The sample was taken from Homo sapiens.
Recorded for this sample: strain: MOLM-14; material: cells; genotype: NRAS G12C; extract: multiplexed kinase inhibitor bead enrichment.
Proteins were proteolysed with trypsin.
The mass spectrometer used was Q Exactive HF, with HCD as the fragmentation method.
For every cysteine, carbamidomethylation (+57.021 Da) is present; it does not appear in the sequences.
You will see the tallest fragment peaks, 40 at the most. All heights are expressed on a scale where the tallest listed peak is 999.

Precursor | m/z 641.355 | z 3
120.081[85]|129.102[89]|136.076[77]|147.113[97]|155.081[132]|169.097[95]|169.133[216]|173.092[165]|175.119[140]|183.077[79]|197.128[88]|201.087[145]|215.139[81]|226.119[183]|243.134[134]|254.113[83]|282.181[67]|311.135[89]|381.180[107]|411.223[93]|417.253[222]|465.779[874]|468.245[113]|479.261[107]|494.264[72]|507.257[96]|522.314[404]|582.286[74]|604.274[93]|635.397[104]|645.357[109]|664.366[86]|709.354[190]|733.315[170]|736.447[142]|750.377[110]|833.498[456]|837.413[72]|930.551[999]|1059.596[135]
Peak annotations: 175.119 = y1; 522.314 = y4; 635.397 = y5; 736.447 = y6; 833.498 = y7; 417.253 = y7(2+); 930.551 = y8; 465.779 = y8(2+); 1059.596 = y9; 201.087 = b2; 582.286 = b7; 750.377 = b9; 183.077 = b2-H2O; 254.113 = b3-H2O; 311.135 = b4-H2O; 507.257 = b6-H2O; 173.092 = a2; 155.081 = int GP; 169.097 = int PA; 169.133 = int PV-CO; 197.128 = int PV; 215.139 = int TL; 226.119 = int AGP; 243.134 = int LE; 282.181 = int PAL; 411.223 = int PALE
Rank 1: EAAGPVGPALEPPTLPLHR - 99%
Molecular formula: C87H140N24O25
Calculated mass: 1921.0421 Da
Share of listed intensity explained: 79%
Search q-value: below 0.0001
From protein: Phosphatidylinositol 3-kinase regulatory subunit beta (PIK3R2, O00459)
Location: 200-218
Taxon: Homo sapiens
Order not fixed by the main ion series: E1-A2, A3-G7, P8-A9, P16-H18
Probably mixed in: TM[Oxidation]QNLEIELQSQLSM[Oxidation]K/3 at m/z 642.32, with 147.113 = y1; 381.180 = y3; 494.264 = y4; 604.274 = b5; 709.354 = y6; 733.315 = b6; 837.413 = y7